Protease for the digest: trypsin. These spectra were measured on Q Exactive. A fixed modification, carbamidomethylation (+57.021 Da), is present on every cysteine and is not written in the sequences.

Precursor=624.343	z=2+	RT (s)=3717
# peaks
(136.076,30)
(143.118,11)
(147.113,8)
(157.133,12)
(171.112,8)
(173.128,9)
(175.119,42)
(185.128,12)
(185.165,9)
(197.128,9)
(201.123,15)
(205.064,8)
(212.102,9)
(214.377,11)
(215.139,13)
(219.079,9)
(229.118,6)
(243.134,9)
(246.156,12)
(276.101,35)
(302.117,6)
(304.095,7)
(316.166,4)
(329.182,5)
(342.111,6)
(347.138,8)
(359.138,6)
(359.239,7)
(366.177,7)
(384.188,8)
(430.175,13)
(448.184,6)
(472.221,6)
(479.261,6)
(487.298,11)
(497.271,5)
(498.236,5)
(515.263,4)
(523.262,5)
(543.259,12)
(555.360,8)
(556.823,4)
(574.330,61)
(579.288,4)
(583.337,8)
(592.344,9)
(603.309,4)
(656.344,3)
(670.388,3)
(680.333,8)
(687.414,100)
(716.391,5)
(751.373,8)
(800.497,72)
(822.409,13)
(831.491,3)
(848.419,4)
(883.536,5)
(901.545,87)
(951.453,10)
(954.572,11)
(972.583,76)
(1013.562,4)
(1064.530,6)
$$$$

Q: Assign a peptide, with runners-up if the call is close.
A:
  AGM(ox)ATILSQLAR, confident, 99%

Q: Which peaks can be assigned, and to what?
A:
mz,ion
157.133,internal LA-CO
173.128,internal LS-CO
175.119,y1
185.128,internal LA
197.128,internal TI-H2O
201.123,internal LS
205.064,internal GM(ox)
212.102,b3-CH4SO
215.139,internal TI
219.079,internal M(ox)A
246.156,y2
276.101,b3
329.182,internal LSQ
347.138,b4
359.239,y3
384.188,b5-CH4SO
430.175,b5-H2O
448.184,b5
487.298,y4
497.271,b6-CH4SO
543.259,b6-H2O
574.330,y5
592.344,prec-CH4SO++
656.344,b7-H2O
670.388,y6-NH3
687.414,y6
800.497,y7
883.536,y8-H2O
901.545,y8
954.572,y9-H2O
972.583,y9